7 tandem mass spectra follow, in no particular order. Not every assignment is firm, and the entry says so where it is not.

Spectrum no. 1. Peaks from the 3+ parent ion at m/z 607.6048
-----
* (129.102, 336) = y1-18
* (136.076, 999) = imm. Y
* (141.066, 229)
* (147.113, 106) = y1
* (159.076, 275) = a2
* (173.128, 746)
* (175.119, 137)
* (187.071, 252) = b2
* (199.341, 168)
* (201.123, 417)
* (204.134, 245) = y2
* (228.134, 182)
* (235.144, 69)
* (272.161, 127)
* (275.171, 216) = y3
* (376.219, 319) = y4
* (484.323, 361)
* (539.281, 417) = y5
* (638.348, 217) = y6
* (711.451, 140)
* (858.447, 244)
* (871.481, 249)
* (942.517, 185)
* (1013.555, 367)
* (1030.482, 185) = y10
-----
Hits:
#1 GEADAM(+15.99)SLDGGYVYTAGK (high)
Mass error: -0.5 ppm | Explained intensity: 50% | Order taken from the database: G1-E2, A3-L8, D9-Y12
Probable second peptide in the scan: TVAAC(+57.02)NLPIVR (2+), giving y1 175.12, b2 201.12, b3 272.16, y4 484.32, y6 711.45, y7 871.48, y8 942.52, y9 1013.56

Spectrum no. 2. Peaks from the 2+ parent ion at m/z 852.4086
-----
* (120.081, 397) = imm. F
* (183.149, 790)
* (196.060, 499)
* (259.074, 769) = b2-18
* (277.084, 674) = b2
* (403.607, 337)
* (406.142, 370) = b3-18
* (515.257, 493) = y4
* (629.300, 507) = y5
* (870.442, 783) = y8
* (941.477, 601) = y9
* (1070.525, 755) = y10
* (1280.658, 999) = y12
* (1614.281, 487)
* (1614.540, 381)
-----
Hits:
#1 EM(+15.99)FPIEAGAINPENR (high)
Mass error: +2.4 ppm | Explained intensity: 72% | Order taken from the database: E1-M2, P4-I5, G8-I10, P12-R15

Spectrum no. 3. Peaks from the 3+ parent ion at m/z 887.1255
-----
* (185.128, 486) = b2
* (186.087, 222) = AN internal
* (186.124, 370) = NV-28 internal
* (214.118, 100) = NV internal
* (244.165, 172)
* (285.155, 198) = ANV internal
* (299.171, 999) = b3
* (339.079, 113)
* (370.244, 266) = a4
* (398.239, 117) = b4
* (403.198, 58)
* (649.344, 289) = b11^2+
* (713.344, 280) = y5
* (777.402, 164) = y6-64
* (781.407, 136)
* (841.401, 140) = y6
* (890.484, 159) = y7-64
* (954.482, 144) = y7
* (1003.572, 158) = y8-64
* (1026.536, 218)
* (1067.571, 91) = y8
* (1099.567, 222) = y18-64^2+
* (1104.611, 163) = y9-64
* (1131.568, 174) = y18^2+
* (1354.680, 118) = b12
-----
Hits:
#1 IANVFTNAFRYGHTLIQPFM(+15.99)FR (fairly high)
Mass error: +0.7 ppm | Explained intensity: 87% | Order taken from the database: I1-A2, F5-Y11, H13-T14, P18-R22

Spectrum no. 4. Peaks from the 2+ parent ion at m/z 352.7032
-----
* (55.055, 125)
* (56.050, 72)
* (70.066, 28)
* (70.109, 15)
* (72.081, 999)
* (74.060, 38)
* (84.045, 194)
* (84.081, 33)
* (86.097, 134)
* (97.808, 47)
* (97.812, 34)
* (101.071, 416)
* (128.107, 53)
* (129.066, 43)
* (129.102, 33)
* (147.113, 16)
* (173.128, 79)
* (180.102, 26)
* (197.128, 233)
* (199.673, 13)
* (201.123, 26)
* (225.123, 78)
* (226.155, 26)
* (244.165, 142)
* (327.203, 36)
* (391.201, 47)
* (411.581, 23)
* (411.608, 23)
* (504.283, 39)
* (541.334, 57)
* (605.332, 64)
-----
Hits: none found

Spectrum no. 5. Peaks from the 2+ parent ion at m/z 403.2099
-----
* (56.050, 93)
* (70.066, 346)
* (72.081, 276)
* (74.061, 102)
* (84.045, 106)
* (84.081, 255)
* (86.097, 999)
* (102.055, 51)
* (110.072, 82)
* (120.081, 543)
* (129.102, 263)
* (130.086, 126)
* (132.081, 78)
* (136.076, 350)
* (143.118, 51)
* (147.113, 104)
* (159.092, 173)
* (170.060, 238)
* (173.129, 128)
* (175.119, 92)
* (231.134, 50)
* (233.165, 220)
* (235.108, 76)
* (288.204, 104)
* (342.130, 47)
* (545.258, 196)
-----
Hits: unknown

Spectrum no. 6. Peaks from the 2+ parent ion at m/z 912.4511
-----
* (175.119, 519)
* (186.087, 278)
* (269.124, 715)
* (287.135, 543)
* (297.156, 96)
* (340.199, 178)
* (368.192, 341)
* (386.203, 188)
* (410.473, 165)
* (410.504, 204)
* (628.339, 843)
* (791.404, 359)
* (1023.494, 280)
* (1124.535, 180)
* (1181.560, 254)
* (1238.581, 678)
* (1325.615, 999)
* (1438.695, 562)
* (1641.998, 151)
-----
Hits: unknown

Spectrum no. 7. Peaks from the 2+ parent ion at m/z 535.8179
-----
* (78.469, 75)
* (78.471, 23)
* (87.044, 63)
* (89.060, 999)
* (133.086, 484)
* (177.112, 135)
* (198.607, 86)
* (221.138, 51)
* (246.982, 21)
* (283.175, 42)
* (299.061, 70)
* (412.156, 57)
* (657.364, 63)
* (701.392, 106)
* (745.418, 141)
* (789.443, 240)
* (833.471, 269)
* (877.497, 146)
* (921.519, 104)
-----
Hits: unassigned

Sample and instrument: Sample: Homo sapiens. Peptides were generated by digestion with trypsin. Recorded on Q Exactive.